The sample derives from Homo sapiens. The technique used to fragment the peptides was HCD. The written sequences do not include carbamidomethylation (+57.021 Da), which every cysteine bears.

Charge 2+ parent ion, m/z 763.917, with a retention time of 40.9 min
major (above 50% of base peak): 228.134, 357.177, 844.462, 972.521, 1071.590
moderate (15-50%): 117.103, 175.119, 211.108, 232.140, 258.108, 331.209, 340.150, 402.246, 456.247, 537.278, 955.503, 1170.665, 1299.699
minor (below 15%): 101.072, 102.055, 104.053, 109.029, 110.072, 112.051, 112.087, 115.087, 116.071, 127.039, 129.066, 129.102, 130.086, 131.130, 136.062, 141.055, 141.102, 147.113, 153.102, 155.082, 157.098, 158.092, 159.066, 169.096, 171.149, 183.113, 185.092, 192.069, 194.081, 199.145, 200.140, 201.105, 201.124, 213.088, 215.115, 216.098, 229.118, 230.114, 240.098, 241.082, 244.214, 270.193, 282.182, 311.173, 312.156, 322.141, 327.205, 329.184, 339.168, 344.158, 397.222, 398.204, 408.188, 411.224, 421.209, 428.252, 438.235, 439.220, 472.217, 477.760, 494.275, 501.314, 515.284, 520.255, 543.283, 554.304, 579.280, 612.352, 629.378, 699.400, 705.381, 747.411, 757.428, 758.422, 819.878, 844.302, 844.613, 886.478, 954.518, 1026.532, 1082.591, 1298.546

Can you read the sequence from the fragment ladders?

For precursor m/z 763.917 and charge 2+: neutral mass 1525.819 Da.

With water plus a proton (19.018) as the starting point, the y ladder from the C-terminus reads:
y1 175.119: +156.101 = R
y2 232.140: +57.021 = G
y3 331.209: +99.069 = V
y4 402.246: +71.037 = A
y5 501.314: +99.068 = V
y6 629.378: +128.064 = Q
y7 757.428: +128.050 = Q
y8 844.462: +87.034 = S
y9 972.521: +128.059 = Q
y10 1071.590: +99.069 = V
y11 1170.665: +99.075 = V
y12 1299.699: +129.034 = E
Last y ion to whole peptide (MH+): 227.13 = a mass that would fit A + R, or L/I + N, or Q + V

b series, N-terminal residue first, counted from a proton (1.007):
b2 228.134: +227.127 = a mass that would fit A + R, or L/I + N, or Q + V
b3 357.177: +129.043 = E
b4 456.247: +99.070 = V

Putting the steps together: [227.127 Da]EVVQSQQVAVGR. This is not a full sequence.

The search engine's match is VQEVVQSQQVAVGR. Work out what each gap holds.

- VQ: calculated 227.127, observed 227.127
The peptide's calculated mass is 1525.821 Da.

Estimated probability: 99%
Peak labels: Q immonium at 101.072; E immonium at 102.055; R-NH3 immonium at 112.087; VG-CO internal at 129.102; VG internal at 157.098; y1-NH3 at 158.092; VV-CO internal at 171.149; y1 at 175.119; VV internal at 199.145; a2 at 200.140; EV-CO internal at 201.124; b2-NH3 at 211.108; y2-NH3 at 215.115; QS internal at 216.098; b2 at 228.134; EV internal at 229.118; QE-CO internal at 230.114; y2 at 232.140; QE-H2O internal at 240.098; QE internal at 258.108; VVQ internal at 327.205; a3 at 329.184; y3 at 331.209; b3-H2O at 339.168; b3-NH3 at 340.150; QSQ internal at 344.158; b3 at 357.177; y4 at 402.246; a4 at 428.252; b4-H2O at 438.235; b4-NH3 at 439.220; b4 at 456.247; QSQQ internal at 472.217; y9-H2O++ at 477.760; y5 at 501.314; y6-NH3 at 612.352; y6 at 629.378; y13-H2O++ at 705.381; y7 at 757.428; y8 at 844.462; y9-H2O at 954.518; y9-NH3 at 955.503; y9 at 972.521; y10 at 1071.590; y11 at 1170.665; y12 at 1299.699